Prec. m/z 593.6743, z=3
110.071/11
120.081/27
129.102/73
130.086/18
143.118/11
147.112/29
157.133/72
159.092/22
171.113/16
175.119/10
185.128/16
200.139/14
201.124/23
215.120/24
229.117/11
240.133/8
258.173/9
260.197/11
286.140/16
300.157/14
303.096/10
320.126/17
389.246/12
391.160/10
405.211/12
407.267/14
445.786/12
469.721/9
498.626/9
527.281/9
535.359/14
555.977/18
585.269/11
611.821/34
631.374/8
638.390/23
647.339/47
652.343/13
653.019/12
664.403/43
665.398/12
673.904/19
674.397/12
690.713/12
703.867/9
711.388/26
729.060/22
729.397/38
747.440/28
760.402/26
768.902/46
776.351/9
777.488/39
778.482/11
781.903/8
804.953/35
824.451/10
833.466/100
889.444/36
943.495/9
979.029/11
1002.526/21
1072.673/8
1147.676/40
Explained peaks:
147.112: y1
260.197: y2
407.267: y3
535.359: y4
664.403: y5
777.488: y6
389.246: y6^2
445.786: y7^2
1147.676: y10
638.390: y11^2
673.904: y12^2
747.440: y13^2
498.626: y13^3
804.953: y14^2
833.466: y15^2
555.977: y15^3
171.113: b2
286.140: b3
760.402: b8
889.444: b9
1002.526: b10
129.102: y1-18
130.086: y1-17
665.398: y12-17^2
824.451: y15-18^2
143.118: a2
200.139: int. AK
320.126: int. GDF
391.160: int. GDFA
405.211: int. EKF
120.081: imm(F)
Top candidate: LGDFAKGAELLEKFLK (very high)
Modifications: none
Calculated mass: 1777.9978 Da
Error: +1.8 ppm
Intensity explained: 56%
Backbone bonds with an ion: 14 of 15
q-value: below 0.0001
Observed mass: 1778.001 Da

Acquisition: The sample was sourced from Akkermansia muciniphila ATCC BAA-835. Sample details: strain: MucT (ATCC BAA-835); material: cells; medium: basal medium; treatment: vehicle control; time: 12 h. Protease used: trypsin. Mass spectrometer Orbitrap Exploris 480, fragmentation HCD.